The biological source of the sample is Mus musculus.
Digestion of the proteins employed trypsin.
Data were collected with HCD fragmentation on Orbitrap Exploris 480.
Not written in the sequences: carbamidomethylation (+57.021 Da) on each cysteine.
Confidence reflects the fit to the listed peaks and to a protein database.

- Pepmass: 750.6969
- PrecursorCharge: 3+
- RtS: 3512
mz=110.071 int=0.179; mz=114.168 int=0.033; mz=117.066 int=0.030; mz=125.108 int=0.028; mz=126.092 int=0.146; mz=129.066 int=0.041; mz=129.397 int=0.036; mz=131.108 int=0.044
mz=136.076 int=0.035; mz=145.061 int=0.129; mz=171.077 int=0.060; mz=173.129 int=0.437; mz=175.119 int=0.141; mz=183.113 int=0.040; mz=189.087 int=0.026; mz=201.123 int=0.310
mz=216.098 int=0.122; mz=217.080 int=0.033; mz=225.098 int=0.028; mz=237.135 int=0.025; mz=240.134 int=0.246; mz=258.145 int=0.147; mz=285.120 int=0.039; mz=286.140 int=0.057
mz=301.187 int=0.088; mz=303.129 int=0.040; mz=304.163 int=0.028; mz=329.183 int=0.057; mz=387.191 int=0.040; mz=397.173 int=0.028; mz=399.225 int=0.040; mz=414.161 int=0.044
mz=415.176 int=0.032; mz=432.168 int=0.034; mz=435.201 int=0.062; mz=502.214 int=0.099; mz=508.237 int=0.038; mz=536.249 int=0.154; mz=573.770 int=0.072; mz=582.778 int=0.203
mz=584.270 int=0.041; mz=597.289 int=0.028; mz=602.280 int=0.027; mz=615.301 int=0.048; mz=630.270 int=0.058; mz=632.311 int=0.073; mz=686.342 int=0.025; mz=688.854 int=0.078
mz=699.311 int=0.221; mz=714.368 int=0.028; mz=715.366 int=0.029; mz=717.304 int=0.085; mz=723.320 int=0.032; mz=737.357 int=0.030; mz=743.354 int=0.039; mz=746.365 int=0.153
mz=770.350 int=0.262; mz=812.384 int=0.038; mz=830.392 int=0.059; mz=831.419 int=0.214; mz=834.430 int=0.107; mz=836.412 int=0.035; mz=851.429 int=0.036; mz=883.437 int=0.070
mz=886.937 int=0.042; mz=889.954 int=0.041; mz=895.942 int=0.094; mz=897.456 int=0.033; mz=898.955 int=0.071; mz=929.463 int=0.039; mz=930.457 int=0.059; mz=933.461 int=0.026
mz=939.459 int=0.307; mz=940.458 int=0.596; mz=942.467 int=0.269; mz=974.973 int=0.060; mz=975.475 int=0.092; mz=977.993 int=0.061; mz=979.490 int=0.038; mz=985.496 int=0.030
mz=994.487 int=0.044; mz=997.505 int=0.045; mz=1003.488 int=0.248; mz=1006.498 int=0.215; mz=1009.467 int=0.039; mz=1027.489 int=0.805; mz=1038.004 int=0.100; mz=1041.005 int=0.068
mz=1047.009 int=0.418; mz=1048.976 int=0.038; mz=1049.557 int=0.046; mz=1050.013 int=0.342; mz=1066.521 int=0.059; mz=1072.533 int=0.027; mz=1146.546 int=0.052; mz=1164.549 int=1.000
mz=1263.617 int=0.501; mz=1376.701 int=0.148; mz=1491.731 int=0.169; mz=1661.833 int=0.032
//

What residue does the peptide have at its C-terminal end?
Arginine [R].

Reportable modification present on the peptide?
Yes; malonylation on K7.

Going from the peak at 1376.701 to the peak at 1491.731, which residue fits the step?
Observed difference: 115.030. Matching residue: aspartate (D). Residue mass: 115.027.

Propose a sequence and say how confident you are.
ISGASEK(mal)DIVHSGLAYTMER
Estimated probability: 0.99
Next best: n/a

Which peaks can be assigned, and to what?
1164.549 is y10 | 1027.489 is y9 | 940.458 is y8 | 1263.617 is y11 | 173.129 is a2 | 201.123 is b2 | 770.350 is y6 | 240.134 is b3-H2O | 699.311 is y5 | 582.778 is y10²⁺ | 110.071 is immonium H | 1491.731 is y13 | 536.249 is y4 | 746.365 is y13²⁺ | 1376.701 is y12 | 258.145 is b3 | 175.119 is y1 | 145.061 is internal SG | 216.098 is internal SGA | 502.214 is internal ASEK(mal) | 301.187 is a4 | 688.854 is y12²⁺ | 632.311 is y11²⁺ | 573.770 is y10-H2O²⁺ | 883.437 is y7 | 435.201 is y3 | 329.183 is b4 | 1146.546 is y10-H2O | 129.066 is internal GA | 183.113 is b2-H2O | 303.129 is internal SGAS | 136.076 is immonium Y | 217.080 is internal SE | 737.357 is y13-H2O²⁺ | 117.066 is internal SG-CO | 304.163 is y2 | 225.098 is internal HS | 189.087 is internal SE-CO | 237.135 is internal VH

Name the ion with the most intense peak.
At m/z 1164.549 the ion is y10, which denotes the last 10 residues (HSGLAYTMER), charge 1+.

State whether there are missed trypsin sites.
It has none.